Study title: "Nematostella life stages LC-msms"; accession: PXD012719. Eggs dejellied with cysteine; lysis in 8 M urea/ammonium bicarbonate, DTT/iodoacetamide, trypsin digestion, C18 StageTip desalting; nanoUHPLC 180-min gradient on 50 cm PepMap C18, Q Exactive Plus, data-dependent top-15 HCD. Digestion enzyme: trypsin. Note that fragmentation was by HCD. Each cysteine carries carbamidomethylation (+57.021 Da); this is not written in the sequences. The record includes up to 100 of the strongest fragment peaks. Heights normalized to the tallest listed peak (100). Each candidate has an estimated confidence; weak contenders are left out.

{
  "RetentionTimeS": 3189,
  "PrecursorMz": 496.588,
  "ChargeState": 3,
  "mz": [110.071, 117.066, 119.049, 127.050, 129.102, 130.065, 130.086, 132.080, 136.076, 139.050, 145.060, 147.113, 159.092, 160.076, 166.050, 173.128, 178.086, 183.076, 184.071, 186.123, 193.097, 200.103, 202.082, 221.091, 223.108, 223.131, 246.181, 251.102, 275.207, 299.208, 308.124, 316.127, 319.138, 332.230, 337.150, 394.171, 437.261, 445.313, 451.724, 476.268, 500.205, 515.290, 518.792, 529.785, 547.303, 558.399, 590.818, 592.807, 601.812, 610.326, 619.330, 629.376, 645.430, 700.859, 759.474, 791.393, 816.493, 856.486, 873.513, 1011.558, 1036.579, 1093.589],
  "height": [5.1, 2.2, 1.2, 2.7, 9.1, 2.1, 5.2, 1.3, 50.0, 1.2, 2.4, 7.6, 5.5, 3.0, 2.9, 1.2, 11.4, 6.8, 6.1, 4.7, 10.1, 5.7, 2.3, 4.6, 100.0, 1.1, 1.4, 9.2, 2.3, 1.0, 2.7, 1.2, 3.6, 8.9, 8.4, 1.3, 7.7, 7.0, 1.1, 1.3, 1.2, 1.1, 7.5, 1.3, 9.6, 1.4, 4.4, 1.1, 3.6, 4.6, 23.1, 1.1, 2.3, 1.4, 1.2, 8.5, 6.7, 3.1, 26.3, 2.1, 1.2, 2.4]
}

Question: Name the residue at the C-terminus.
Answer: The residue is lysine (K).

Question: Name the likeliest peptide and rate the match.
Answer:
  SYGSGYGGNSLLGKK, 0.99

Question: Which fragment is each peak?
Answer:
ion	m/z
internal GS-CO	117.066
internal GS-H2O	127.050
y1-H2O	129.102
y1-NH3	130.086
imm Y	136.076
internal GS	145.060
y1	147.113
internal NS-H2O	184.071
internal GK	186.123
internal YG-CO	193.097
internal NS	202.082
internal YG	221.091
a2	223.108
b2	251.102
y2	275.207
internal LGK	299.208
b3	308.124
internal GGNS	316.127
y3	332.230
y9++	437.261
y4	445.313
y10++	518.792
y11++	547.303
y5	558.399
y12++	590.818
y13-H2O++	610.326
y13++	619.330
y6	645.430
y14++	700.859
y7	759.474
y8	816.493
y9-NH3	856.486
y9	873.513
y10	1036.579
y11	1093.589

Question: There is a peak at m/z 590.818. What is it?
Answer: m/z 590.818 is y12++: the last 12 residues (SGYGGNSLLGKK), charge 2+.